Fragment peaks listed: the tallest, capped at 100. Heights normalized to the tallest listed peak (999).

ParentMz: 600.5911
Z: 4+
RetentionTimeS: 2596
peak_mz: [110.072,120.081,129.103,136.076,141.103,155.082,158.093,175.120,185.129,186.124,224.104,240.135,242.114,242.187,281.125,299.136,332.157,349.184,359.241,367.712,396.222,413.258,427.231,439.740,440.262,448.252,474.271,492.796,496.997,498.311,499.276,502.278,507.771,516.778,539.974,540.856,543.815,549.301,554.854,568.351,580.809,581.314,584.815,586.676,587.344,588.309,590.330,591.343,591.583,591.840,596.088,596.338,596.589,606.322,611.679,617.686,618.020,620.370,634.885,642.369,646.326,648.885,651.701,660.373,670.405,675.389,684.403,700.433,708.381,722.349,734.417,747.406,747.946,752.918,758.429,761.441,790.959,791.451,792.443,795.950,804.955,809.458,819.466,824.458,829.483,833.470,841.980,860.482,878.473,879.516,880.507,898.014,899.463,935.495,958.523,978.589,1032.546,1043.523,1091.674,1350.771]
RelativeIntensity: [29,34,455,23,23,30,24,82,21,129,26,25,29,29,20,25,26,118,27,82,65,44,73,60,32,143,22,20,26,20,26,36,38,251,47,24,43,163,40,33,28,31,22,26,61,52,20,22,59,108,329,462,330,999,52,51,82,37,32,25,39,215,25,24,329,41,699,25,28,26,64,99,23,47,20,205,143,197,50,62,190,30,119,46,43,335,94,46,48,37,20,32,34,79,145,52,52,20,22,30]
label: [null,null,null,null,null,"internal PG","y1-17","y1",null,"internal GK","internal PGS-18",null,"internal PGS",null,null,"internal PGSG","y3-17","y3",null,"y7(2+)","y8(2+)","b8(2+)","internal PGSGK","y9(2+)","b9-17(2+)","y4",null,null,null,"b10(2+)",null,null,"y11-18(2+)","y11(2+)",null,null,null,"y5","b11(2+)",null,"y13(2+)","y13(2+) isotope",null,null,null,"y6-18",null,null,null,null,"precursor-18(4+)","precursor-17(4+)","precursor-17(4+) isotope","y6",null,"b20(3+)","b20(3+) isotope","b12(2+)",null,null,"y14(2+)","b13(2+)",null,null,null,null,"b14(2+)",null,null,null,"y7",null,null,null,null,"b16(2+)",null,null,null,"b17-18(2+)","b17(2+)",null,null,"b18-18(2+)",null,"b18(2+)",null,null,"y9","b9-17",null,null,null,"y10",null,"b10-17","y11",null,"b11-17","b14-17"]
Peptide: GASARLLRAVIMGAPGSGKGTVSSR
Confidence: confident
Modified residues: none
Molecular formula: C100H179N35O31S
Calculated monoisotopic mass: 2398.3227 Da
Precursor error: +5.2 ppm
Share of listed intensity explained: 67%
Bonds covered: 15 of 24
Source protein: GTP:AMP phosphotransferase AK3, mitochondrial (AK3, Q9UIJ7)
Protein's organism: Homo sapiens
Order not fixed by the main ion series: G1-R8, A9-V10

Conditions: Species sampled: Homo sapiens. Digestion of the proteins employed trypsin. Acquired with HCD fragmentation.